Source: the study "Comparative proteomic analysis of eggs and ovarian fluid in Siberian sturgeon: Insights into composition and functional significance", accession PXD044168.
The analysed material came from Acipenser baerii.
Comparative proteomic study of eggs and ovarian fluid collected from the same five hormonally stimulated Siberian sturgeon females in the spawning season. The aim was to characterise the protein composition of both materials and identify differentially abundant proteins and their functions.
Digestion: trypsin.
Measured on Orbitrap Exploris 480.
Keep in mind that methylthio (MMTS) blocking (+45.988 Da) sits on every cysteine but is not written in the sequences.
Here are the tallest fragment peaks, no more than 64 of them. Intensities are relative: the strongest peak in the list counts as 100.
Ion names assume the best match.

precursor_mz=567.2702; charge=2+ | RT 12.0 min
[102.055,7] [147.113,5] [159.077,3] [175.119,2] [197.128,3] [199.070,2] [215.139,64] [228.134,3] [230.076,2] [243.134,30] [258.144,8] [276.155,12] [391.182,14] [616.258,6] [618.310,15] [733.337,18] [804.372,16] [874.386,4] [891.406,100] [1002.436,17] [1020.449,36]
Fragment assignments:
y1 +K: 147.113
y2 +E: 276.155
y3 +D: 391.182
y5 +NL: 618.310
y6 +D: 733.337
y7 +A: 804.372
y8 +S: 891.406
y9 +E: 1020.449
b2 +IE: 243.134
y2-18: 258.144
y8-17: 874.386
y9-18: 1002.436
a2: 215.139
internal-SA: 159.077
internal-NL: 228.134
internal-DN: 230.076
imm(E): 102.055
Candidates:
1. IESADNLDEK [0.99]
PTMs: none
Elemental formula: C46H76N12O21
Mass error: +0.9 ppm
Share of listed intensity explained: 96%
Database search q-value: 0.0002
Residues the ladder does not order: N6-L7